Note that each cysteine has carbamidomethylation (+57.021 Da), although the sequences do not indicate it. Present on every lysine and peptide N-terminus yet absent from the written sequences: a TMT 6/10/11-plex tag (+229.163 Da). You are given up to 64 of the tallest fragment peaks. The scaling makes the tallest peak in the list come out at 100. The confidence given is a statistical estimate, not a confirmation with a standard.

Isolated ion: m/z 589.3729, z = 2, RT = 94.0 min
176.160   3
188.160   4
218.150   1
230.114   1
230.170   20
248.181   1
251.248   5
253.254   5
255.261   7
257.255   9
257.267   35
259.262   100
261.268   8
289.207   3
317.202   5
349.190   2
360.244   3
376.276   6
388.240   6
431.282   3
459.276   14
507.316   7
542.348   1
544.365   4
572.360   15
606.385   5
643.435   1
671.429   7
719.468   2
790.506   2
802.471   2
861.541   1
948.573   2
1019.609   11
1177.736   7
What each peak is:
- 376.276: y1
- 507.316: y2
- 606.385: y3
- 719.468: y4
- 790.506: y5
- 861.541: y6
- 317.202: b1
- 388.240: b2
- 459.276: b3
- 572.360: b4
- 671.429: b5
- 802.471: b6
- 289.207: a1
- 544.365: a4
- 643.435: a5
- 1177.736: parent
- 230.170: intact tag
First choice: SAALVMK
Estimated confidence: almost certain, 99%
Mods: only the fixed ones | Chemical formula: C47[13C]8H98N10[15N]2O13S | Measured neutral mass: 1176.731 Da | Peptide ends: one end was not made by the enzyme

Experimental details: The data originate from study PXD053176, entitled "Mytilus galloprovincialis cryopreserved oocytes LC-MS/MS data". The origin of the sample is Mytilus galloprovincialis. The sample: material: oocytes; multiplexed conditions: seawater control, DMSO 1.5 M, ethylene glycol 1.5 M, each cryoprotectant with flash freezing or monitored slow freezing; fraction: 7. Proteins were cut into peptides with trypsin. Instrument used: LTQ Orbitrap Elite.